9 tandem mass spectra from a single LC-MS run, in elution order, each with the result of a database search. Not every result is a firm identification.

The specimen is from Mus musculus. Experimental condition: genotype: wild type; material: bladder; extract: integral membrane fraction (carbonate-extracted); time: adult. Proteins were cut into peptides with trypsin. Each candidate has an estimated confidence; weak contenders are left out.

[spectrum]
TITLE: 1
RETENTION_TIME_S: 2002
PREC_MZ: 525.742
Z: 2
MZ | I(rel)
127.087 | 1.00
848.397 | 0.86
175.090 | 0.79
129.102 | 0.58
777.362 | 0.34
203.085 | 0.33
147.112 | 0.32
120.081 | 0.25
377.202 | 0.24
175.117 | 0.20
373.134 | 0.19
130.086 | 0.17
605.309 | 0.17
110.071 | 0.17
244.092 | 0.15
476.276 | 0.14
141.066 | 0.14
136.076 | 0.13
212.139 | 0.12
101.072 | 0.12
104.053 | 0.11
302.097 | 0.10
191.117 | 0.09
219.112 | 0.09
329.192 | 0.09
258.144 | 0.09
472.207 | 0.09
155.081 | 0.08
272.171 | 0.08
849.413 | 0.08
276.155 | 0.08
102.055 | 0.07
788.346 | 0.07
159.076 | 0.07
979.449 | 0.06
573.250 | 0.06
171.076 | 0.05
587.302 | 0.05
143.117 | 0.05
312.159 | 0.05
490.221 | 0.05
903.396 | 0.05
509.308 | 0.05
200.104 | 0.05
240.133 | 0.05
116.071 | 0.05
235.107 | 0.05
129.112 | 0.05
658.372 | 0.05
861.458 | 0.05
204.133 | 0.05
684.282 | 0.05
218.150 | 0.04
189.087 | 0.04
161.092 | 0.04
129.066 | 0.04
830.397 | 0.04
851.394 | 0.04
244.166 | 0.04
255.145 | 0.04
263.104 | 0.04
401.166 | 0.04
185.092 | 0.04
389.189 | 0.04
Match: AMAD(+57.02)EVTEK (fair)
Ions assigned: 102.055 -> Imm-E; 104.053 -> Imm-M; 129.102 -> y_1-H2O; 130.086 -> y_1-NH3; 147.112 -> y_1; 175.090 -> a_2; 203.085 -> b_2; 244.092 -> internal-AD(+57.02); 258.144 -> y_2-H2O; 276.155 -> y_2; 302.097 -> internal-D(+57.02)E; 373.134 -> internal-AD(+57.02)E; 377.202 -> y_3; 401.166 -> internal-D(+57.02)EV; 472.207 -> internal-AD(+57.02)EV; 476.276 -> y_4; 490.221 -> y_8++; 587.302 -> y_5-H2O; 605.309 -> y_5; 777.362 -> y_6; 848.397 -> y_7

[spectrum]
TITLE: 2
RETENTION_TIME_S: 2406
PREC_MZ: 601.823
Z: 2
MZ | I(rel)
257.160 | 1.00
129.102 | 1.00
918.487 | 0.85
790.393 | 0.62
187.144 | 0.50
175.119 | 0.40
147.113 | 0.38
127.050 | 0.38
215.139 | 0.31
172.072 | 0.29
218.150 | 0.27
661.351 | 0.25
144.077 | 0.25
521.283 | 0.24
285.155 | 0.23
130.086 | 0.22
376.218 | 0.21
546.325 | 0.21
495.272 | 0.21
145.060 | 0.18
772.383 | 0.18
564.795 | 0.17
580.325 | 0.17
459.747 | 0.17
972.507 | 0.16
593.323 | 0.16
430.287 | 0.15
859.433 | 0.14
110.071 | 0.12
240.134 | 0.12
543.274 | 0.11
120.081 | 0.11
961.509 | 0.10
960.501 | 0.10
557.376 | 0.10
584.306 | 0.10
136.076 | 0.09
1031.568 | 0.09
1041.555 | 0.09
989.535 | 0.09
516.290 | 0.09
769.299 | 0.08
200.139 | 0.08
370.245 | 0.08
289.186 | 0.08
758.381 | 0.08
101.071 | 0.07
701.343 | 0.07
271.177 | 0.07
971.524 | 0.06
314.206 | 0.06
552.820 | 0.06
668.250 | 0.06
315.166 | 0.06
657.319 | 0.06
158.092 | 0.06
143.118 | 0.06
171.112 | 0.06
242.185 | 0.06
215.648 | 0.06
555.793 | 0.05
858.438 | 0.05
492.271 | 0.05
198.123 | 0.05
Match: (+57.02)-NLKEDGISAAK (good)
Molecular formula: C50H87N15O19
Matched intensity: 56%
Protein's organism: Mus musculus
Stretches of unproven order: G6-I7
Ions assigned: 129.102 -> y_1-H2O; 130.086 -> y_1-NH3; 143.118 -> internal-GI-CO; 144.077 -> a_1; 147.113 -> y_1; 171.112 -> internal-GI; 172.072 -> b_1; 200.139 -> y_2-H2O; 218.150 -> y_2; 242.185 -> internal-LK; 257.160 -> a_2; 271.177 -> y_3-H2O; 285.155 -> b_2; 289.186 -> y_3; 376.218 -> y_4; 459.747 -> y_9++; 516.290 -> y_10++; 546.325 -> y_6; 657.319 -> b_5; 661.351 -> y_7; 772.383 -> y_8-H2O; 790.393 -> y_8; 918.487 -> y_9; 1031.568 -> y_10

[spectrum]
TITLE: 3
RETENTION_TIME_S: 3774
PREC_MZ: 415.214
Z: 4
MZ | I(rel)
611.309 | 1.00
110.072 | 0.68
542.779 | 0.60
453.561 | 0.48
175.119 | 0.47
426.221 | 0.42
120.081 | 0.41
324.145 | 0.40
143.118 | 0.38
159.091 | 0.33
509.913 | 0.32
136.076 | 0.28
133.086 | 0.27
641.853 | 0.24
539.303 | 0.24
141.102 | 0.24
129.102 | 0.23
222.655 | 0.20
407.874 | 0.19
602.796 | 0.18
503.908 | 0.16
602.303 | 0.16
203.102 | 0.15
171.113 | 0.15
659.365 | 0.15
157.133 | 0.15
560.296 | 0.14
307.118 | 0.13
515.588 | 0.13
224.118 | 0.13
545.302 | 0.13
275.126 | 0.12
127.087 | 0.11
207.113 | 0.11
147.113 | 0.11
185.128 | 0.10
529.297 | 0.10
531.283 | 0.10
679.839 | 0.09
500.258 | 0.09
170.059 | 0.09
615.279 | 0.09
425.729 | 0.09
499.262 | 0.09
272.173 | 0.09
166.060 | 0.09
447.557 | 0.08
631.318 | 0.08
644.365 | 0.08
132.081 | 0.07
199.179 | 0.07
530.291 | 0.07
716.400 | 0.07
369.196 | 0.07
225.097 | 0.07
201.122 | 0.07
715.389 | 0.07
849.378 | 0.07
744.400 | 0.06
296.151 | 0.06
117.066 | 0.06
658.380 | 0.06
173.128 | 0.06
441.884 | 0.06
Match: GSTEPDRYVILGGHR picked at isotope +1 (tentative)
Ions assigned: 110.072 -> Imm-H; 117.066 -> a_2; 136.076 -> Imm-Y; 175.119 -> y_1; 369.196 -> y_3; 426.221 -> y_4; 539.303 -> y_5; 631.318 -> internal-PDRYV; 641.853 -> y_11++; 744.400 -> internal-PDRYVI

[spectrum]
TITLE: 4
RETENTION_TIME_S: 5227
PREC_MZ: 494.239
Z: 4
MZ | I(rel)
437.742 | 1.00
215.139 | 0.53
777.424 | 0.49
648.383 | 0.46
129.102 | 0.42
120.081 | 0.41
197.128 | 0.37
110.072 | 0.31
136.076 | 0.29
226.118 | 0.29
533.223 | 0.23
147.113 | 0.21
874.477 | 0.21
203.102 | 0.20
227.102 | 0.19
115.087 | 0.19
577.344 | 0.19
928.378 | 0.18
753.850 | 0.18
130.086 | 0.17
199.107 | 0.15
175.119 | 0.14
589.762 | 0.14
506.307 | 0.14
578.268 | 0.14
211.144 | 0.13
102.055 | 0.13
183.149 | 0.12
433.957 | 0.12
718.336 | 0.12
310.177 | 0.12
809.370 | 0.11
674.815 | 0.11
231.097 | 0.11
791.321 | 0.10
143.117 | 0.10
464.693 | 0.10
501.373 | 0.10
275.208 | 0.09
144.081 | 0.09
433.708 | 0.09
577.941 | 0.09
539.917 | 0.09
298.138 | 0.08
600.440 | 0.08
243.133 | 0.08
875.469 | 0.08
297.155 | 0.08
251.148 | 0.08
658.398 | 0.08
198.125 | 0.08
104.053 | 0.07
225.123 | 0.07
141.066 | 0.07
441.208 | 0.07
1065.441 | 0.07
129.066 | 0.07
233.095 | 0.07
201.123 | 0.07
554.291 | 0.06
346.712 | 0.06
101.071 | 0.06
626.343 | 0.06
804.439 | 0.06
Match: ELPQASGLLHHC(+57.02)C(+71.04)FYK (fair)
Ions assigned: 101.071 -> Imm-Q; 102.055 -> a_1; 110.072 -> Imm-H; 120.081 -> Imm-F; 129.102 -> y_1-H2O; 130.086 -> y_1-NH3; 136.076 -> Imm-Y; 147.113 -> y_1; 215.139 -> a_2; 225.123 -> b_2-H2O; 243.133 -> b_2; 297.155 -> internal-PQA; 310.177 -> y_2; 433.708 -> y_14++++; 433.957 -> y_14++++ M+1; 441.208 -> internal-PQASG; 464.693 -> y_6++; 533.223 -> y_7++; 554.291 -> internal-PQASGL; 577.941 -> y_14+++; 589.762 -> y_8++; 674.815 -> y_10++; 718.336 -> y_11++; 753.850 -> y_12++; 791.321 -> y_5; 809.370 -> y_13-NH3++; 928.378 -> y_6; 1065.441 -> y_7

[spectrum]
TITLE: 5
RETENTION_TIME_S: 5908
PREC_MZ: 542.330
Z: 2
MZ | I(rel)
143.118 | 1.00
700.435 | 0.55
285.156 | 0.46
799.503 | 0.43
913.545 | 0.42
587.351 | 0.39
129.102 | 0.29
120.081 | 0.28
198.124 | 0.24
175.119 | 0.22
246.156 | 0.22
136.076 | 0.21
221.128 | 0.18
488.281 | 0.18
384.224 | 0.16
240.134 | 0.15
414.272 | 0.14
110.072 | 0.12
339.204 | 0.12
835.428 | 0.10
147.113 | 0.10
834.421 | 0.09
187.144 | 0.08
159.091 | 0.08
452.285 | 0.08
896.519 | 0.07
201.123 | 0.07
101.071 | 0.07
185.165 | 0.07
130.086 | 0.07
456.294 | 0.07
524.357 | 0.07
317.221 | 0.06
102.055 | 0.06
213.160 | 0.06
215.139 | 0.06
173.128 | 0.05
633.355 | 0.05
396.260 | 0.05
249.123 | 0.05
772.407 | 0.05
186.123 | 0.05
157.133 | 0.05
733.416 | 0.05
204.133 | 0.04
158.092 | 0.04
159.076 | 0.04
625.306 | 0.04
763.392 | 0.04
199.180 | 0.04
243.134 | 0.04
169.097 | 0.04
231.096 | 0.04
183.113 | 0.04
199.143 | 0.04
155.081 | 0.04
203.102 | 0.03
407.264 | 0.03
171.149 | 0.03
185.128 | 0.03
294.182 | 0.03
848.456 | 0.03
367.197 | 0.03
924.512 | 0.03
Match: (+57.02)-INVLVLEAR (fair)
Ions assigned: 102.055 -> Imm-E; 143.118 -> a_1; 158.092 -> y_1-NH3; 175.119 -> y_1; 185.165 -> internal-VL-CO; 213.160 -> internal-VL; 215.139 -> internal-LE-CO; 243.134 -> internal-LE; 246.156 -> y_2; 285.156 -> b_2; 294.182 -> y_5++; 367.197 -> b_3-NH3; 384.224 -> b_3; 488.281 -> y_4; 587.351 -> y_5; 700.435 -> y_6; 799.503 -> y_7; 896.519 -> y_8-NH3; 913.545 -> y_8

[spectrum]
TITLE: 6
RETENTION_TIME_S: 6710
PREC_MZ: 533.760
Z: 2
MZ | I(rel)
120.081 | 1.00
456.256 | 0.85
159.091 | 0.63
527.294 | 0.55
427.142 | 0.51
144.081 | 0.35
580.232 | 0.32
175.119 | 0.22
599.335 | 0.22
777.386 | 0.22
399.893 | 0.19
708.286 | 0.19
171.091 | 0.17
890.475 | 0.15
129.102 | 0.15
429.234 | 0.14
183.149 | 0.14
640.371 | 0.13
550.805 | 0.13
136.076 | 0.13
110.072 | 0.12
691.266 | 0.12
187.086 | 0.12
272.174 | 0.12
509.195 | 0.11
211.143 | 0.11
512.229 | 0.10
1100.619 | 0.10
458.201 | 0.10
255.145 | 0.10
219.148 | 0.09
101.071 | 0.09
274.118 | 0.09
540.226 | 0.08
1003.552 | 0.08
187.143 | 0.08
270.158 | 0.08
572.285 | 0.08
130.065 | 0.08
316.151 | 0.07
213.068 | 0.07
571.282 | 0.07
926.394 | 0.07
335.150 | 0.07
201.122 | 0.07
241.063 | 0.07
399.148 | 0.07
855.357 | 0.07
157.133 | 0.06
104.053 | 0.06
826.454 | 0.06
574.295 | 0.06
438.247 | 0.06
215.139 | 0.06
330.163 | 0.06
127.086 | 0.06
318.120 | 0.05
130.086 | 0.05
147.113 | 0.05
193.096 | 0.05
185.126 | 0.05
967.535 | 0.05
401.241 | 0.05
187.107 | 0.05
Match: C(+39.99)PWLAPSPR (fair)
Ions assigned: 159.091 -> Imm-W; 175.119 -> y_1; 213.068 -> a_2; 241.063 -> b_2; 255.145 -> y_2-NH3; 272.174 -> y_2; 399.148 -> a_3; 427.142 -> b_3; 438.247 -> y_4-H2O; 456.256 -> y_4; 512.229 -> a_4; 527.294 -> y_5; 540.226 -> b_4; 640.371 -> y_6; 826.454 -> y_7

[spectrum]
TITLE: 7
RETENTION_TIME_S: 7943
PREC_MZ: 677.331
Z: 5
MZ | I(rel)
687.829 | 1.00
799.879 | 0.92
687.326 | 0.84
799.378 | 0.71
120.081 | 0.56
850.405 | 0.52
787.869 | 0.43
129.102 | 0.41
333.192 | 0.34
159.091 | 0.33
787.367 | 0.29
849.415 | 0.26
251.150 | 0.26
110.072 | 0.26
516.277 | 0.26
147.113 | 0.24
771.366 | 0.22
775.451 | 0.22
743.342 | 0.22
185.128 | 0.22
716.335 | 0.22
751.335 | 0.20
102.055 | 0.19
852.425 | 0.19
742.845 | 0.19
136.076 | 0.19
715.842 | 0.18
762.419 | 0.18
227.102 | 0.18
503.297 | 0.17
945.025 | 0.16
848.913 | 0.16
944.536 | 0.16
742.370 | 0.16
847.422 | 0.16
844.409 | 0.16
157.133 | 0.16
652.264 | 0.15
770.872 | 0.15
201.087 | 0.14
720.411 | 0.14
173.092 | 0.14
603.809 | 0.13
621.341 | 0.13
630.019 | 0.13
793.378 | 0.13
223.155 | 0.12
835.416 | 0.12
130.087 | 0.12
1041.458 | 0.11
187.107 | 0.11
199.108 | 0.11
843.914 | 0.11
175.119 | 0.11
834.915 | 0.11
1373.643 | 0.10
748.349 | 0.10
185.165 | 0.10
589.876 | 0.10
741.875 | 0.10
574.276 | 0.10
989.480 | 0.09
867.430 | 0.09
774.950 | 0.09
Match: HLNDD(+57.02)VVKIDFEDVIAEPEGTHSFDGIWK (speculative); else HLND(+57.02)DVVKIDFEDVIAEPEGTHSFDGIWK (speculative)
The site of the modification is ambiguous.
Ions assigned for the leading candidate: 102.055 -> Imm-E; 110.072 -> Imm-H; 120.081 -> Imm-F; 129.102 -> y_1-H2O; 130.087 -> y_1-NH3; 147.113 -> y_1; 157.133 -> internal-IA-CO; 159.091 -> Imm-W; 173.092 -> internal-AE-CO; 185.128 -> internal-IA; 199.108 -> internal-EP-CO; 201.087 -> internal-AE; 223.155 -> a_2; 227.102 -> internal-EP; 251.150 -> b_2; 333.192 -> y_2; 503.297 -> y_4; 574.276 -> y_10++; 603.809 -> b_10++; 652.264 -> b_5; 687.326 -> y_12++; 687.829 -> y_12++ M+1; 742.845 -> y_13-H2O++; 743.342 -> y_13-NH3++; 751.335 -> b_6; 787.367 -> y_14++; 787.869 -> y_14++ M+1; 799.378 -> b_13++; 799.879 -> b_13++ M+1; 843.914 -> y_15++; 844.409 -> b_22+++; 848.913 -> b_14++; 849.415 -> b_14++ M+1; 850.405 -> b_7; 852.425 -> y_7; 989.480 -> y_8; 1373.643 -> y_12

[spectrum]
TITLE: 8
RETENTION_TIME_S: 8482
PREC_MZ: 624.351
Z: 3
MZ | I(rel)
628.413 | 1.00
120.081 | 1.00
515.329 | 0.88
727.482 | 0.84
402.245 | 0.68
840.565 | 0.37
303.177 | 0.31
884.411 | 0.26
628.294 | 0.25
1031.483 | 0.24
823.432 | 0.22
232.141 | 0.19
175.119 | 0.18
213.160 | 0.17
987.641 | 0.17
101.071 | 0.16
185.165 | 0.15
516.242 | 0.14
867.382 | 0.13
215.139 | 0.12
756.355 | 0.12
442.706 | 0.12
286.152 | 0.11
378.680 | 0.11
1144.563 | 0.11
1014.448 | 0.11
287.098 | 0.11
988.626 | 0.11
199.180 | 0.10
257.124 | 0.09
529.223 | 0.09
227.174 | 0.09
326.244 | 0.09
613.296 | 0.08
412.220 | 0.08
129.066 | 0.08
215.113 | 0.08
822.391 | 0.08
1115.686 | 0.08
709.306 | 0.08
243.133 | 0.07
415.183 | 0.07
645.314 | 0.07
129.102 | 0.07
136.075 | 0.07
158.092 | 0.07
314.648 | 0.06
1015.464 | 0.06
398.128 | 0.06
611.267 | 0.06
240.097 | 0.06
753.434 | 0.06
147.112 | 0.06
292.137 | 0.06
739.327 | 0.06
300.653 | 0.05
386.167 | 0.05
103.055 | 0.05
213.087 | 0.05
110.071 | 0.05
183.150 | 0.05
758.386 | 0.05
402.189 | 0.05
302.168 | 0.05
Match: IED(+57.02)NVQQFLVLLVAGR (fair)
Ions assigned: 101.071 -> Imm-Q; 120.081 -> Imm-F; 129.066 -> internal-AG; 158.092 -> y_1-NH3; 175.119 -> y_1; 185.165 -> internal-LV-CO; 199.180 -> internal-LL-CO; 213.160 -> internal-LV; 215.113 -> y_2-NH3; 215.139 -> a_2; 227.174 -> internal-LL; 232.141 -> y_2; 243.133 -> b_2; 257.124 -> internal-QQ; 286.152 -> y_3-NH3; 287.098 -> internal-D(+57.02)N; 303.177 -> y_3; 326.244 -> internal-LVL; 386.167 -> internal-D(+57.02)NV; 402.245 -> y_4; 415.183 -> b_3; 515.329 -> y_5; 529.223 -> b_4; 611.267 -> b_5-NH3; 628.294 -> b_5; 628.413 -> y_6; 727.482 -> y_7; 739.327 -> b_6-NH3; 756.355 -> b_6; 840.565 -> y_8; 867.382 -> b_7-NH3; 884.411 -> b_7; 987.641 -> y_9; 1014.448 -> b_8-NH3; 1031.483 -> b_8; 1115.686 -> y_10; 1144.563 -> b_9

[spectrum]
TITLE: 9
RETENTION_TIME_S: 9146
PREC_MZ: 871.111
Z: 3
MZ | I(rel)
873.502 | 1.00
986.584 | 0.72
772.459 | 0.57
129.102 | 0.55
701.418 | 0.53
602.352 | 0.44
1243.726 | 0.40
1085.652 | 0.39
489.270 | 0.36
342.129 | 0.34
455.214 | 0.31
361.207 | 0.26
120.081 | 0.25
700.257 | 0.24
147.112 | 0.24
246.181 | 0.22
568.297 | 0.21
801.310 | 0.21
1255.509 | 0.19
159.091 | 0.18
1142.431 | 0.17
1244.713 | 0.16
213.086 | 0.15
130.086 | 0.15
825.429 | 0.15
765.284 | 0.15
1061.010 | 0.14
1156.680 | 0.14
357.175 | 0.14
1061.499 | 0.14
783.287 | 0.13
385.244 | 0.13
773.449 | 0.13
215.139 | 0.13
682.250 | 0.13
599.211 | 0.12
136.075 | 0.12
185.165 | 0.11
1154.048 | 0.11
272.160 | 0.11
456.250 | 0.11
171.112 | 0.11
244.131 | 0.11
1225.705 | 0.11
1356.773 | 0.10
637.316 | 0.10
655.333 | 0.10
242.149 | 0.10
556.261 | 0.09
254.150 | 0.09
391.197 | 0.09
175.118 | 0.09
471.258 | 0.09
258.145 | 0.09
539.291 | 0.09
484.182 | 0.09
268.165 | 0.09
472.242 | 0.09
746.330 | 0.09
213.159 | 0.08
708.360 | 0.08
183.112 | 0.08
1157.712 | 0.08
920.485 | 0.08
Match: GC(+47.98)FKDTTPDELLSAVLTAVLQDVK (fair)
Ions assigned: 120.081 -> Imm-F; 129.102 -> y_1-H2O; 130.086 -> y_1-NH3; 147.112 -> y_1; 171.112 -> internal-AV; 185.165 -> internal-VL-CO; 213.086 -> internal-PD; 213.159 -> internal-VL; 215.139 -> internal-LT; 242.149 -> internal-LQ; 244.131 -> internal-KD; 246.181 -> y_2; 254.150 -> internal-LSA-H2O; 258.145 -> internal-SAV; 272.160 -> internal-LSA; 342.129 -> internal-PDE; 357.175 -> internal-LQD; 361.207 -> y_3; 385.244 -> internal-LLSA; 391.197 -> internal-FKD; 455.214 -> internal-PDEL; 471.258 -> y_4-H2O; 472.242 -> y_4-NH3; 484.182 -> b_4; 489.270 -> y_4; 568.297 -> internal-PDELL; 599.211 -> b_5; 602.352 -> y_5; 682.250 -> b_6-H2O; 700.257 -> b_6; 701.418 -> y_6; 772.459 -> y_7; 783.287 -> b_7-H2O; 801.310 -> b_7; 873.502 -> y_8; 986.584 -> y_9; 1085.652 -> y_10; 1142.431 -> b_10; 1156.680 -> y_11; 1225.705 -> y_12-H2O; 1243.726 -> y_12; 1255.509 -> b_11